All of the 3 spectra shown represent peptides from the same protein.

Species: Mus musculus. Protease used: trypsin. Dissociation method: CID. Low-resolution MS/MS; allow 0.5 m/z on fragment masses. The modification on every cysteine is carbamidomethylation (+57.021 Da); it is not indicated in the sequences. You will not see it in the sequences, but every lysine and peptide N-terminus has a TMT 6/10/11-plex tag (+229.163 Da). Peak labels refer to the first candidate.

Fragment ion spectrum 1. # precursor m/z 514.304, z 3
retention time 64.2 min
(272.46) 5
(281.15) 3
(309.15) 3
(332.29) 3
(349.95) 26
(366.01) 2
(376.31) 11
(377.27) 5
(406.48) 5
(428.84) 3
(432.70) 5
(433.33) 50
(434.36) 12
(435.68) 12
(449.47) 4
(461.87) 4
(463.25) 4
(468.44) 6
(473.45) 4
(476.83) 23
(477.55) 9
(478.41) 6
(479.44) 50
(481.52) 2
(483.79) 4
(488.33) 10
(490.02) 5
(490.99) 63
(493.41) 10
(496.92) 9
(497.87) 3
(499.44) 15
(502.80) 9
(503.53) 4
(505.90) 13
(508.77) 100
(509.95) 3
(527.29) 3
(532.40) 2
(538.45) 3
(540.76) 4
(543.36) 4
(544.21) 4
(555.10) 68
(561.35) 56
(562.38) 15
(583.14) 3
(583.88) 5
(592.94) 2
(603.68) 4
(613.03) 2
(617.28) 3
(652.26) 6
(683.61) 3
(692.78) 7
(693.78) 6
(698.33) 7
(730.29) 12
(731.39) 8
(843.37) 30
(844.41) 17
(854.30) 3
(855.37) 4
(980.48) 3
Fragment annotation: {"y1": 376.31, "y2": 433.33, "y3": 561.35, "y4": 698.33, "y4^2+": 349.95, "y6^2+": 463.25, "y8^2+": 613.03, "b4": 730.29, "b5": 843.37, "b6": 980.48, "b6^2+": 490.99, "b7^2+": 555.10, "y2 isotope": 434.36, "y3 isotope": 562.38, "b5 isotope": 844.41}
Call: SLWNLHQGK
Reliability: confident, 99%
Lower-ranked matches: nothing close

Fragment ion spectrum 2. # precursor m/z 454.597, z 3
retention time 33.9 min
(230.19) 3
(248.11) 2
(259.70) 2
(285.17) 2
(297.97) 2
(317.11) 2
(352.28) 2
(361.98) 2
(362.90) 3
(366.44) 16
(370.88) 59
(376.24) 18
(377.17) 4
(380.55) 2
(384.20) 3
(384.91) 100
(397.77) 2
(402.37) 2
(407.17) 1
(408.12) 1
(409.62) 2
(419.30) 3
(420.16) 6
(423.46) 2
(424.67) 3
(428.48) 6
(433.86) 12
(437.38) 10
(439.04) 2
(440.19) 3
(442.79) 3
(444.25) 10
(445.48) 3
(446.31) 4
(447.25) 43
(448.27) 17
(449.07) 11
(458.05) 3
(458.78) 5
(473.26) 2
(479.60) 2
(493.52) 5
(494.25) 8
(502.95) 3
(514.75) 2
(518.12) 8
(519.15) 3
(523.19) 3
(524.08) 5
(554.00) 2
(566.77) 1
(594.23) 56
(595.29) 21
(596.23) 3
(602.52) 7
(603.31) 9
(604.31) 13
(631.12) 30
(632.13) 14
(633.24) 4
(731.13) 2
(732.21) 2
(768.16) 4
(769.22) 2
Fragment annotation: {"y1": 376.24, "y2": 447.25, "y3": 594.23, "y4^2+": 366.44, "b2": 518.12, "b3": 631.12, "b4": 768.16, "b4^2+": 384.91, "a3": 603.31, "y1 isotope": 377.17, "y2 isotope": 448.27, "b2 isotope": 519.15, "y3 isotope": 595.29, "b3 isotope": 632.13, "b4 isotope": 769.22}
Call: CQLHFAK
Reliability: probable, 90%
Lower-ranked matches: nothing close

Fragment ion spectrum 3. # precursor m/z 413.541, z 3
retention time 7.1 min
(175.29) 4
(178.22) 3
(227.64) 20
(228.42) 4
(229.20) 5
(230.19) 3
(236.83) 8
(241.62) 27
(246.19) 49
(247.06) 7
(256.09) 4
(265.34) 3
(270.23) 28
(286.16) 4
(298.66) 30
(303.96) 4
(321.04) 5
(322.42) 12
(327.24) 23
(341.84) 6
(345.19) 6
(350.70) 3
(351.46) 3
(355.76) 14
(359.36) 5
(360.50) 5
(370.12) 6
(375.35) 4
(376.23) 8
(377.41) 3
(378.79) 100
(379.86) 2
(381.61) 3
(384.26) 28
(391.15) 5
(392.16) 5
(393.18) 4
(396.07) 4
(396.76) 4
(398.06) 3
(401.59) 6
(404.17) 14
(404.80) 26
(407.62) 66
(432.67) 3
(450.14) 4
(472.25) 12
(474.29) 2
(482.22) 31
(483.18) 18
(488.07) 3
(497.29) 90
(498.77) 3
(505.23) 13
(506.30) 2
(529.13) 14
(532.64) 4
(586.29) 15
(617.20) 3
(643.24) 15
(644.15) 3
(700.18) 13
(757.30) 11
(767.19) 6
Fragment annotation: {"y2": 246.19, "y4": 472.25, "y4^2+": 236.83, "y5": 529.13, "y6": 586.29, "y7": 643.24, "y7^2+": 322.42, "y8": 700.18, "y8^2+": 350.70, "y9": 757.30, "b1": 345.19, "b2": 482.22, "b2^2+": 241.62, "b3^2+": 270.23, "b4^2+": 298.66, "b5^2+": 327.24, "b6^2+": 355.76, "b7^2+": 384.26, "b8^2+": 432.67, "b9^2+": 497.29, "p-H2O^3+": 407.62, "y7 isotope": 644.15}
Call: DHGGGGGPEAR
Reliability: confident, 99%
Lower-ranked matches: nothing close

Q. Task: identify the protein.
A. Microtubule cross-linking factor 2 (Mtcl2, E1U8D0).